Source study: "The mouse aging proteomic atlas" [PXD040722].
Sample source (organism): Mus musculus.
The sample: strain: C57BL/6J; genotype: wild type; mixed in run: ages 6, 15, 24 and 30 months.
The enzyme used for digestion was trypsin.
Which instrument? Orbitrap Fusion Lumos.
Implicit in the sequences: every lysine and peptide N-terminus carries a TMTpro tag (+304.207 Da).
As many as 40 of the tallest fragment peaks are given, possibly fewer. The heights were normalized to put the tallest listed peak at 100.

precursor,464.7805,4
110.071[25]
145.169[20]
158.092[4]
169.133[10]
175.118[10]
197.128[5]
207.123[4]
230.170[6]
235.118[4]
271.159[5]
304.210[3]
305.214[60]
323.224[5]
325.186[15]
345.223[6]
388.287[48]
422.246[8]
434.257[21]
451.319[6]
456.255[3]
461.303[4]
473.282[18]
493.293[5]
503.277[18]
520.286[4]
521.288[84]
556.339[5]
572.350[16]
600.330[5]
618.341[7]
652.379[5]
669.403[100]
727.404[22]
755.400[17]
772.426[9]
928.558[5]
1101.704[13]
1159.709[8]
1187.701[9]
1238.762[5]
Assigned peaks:
  110.071 imm. H
  158.092 y1-NH3+
  169.133 PV-CO internal
  175.118 y1+
  197.128 PV internal
  207.123 PH-CO internal
  235.118 PH internal
  305.214 cleaved tag
  325.186 PVQ internal
  345.223 y3+
  434.257 b1+
  456.255 y4-NH3+
  473.282 y4+
  493.293 a2+
  503.277 b2-H2O+
  521.288 b2+
  572.350 y5+
  600.330 b3-H2O+
  618.341 b3+
  652.379 y6-NH3+
  669.403 y6+
  727.404 a4+
  755.400 b4+
  928.558 precursor++
  1101.704 y7+
  1159.709 a5+
  1187.701 b5+
  1238.762 y8+
Call: ESPHKPVQLGR [high]
Error: +0.2 ppm | Matched intensity: 80% | Backbone bonds with an ion: 9 of 10 | Protein: Complement C5 (C5, P06684) | Location: 745-755 | Observed mass: 1855.093 Da | Residues whose order the peaks leave open: L9-G10